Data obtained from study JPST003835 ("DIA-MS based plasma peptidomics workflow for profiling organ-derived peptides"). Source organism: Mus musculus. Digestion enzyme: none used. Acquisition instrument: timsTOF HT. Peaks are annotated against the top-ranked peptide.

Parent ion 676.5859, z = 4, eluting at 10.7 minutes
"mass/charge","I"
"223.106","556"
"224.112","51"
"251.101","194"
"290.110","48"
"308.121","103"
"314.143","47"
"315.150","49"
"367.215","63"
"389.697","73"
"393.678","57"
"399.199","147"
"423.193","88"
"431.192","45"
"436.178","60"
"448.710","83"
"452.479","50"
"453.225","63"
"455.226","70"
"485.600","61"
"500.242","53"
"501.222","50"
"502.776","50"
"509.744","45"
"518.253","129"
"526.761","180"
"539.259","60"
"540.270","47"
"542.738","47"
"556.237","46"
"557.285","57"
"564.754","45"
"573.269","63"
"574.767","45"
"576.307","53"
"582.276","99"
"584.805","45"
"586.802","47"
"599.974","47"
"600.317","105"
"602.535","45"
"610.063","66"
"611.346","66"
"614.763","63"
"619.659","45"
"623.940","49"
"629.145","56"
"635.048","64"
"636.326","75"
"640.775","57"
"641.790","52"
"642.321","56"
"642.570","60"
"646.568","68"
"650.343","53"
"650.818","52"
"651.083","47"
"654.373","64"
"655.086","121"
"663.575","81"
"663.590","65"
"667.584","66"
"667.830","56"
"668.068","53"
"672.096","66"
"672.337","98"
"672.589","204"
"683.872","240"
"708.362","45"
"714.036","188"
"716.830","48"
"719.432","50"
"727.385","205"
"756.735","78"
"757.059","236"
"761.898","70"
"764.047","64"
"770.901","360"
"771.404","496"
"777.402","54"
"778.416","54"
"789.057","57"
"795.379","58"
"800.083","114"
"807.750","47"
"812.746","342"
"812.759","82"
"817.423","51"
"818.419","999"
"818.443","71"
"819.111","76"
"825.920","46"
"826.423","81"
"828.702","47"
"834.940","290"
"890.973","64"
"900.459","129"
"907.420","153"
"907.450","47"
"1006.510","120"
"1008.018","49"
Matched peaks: 818.42 is y22(3+), 223.11 is a2, 771.40 is y14(2+) 13C, 770.90 is y14(2+), 834.94 is y15(2+), 683.87 is y12(2+), 727.39 is y13(2+), 672.59 is prec-17(4+) 13C, 251.10 is b2, 714.04 is y19(3+), 907.42 is b8, 518.25 is b9(2+), 1006.51 is y18(2+), 308.12 is b3, 582.28 is b10(2+), 672.34 is prec-17(4+), 826.42 is y15-17(2+), 756.74 is y20(3+), 761.90 is y14-18(2+), 672.10 is prec-18(4+), 573.27 is b10-18(2+), 436.18 is b4, 642.32 is y17(3+), 777.40 is y7, 224.11 is a2 13C, 290.11 is b3-18, 825.92 is y15-18(2+)
Peptide call: SYGQQKSQQQSSFSQVKSQSSQLK
P(correct): 0.99
PTMs: none
Formula: C113H183N35O42
Backbone bonds with an ion: 12 of 23
Neutral mass: 2702.314 Da